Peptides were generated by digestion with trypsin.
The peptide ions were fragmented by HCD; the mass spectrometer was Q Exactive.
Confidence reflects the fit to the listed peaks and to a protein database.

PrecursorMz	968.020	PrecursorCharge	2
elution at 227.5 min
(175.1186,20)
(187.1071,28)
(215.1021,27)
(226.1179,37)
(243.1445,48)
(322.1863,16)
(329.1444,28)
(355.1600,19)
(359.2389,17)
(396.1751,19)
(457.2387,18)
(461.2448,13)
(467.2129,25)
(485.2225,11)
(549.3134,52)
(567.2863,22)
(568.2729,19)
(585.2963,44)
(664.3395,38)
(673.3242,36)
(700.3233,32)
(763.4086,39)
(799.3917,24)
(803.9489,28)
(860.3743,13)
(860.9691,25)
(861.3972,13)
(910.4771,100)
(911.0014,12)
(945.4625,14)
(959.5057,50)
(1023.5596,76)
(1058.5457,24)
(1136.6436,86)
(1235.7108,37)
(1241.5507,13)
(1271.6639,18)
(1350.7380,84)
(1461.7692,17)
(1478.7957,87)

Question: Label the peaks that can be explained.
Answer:
175.1186,y1 +R
322.1863,y2 +F
549.3134,y4 +NI
664.3395,y5 +D
763.4086,y6 +V
910.4771,y7 +F
1023.5596,y8 +L
1136.6436,y9 +L
1235.7108,y10 +V
1350.7380,y11 +D
1478.7957,y12 +Q
803.9489,y13++ +K
860.9691,y14++ +N
215.1021,b2 +DV
329.1444,b3 +N
457.2387,b4 +K
585.2963,b5 +Q
700.3233,b6 +D
799.3917,b7 +V
1461.7692,y12-NH3
567.2863,b5-H2O
568.2729,b5-NH3
187.1071,a2
959.5057,prec-NH3++
243.1445,int NK

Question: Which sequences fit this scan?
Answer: DVNKQDVLLFVDNIFR
ID confidence: 99%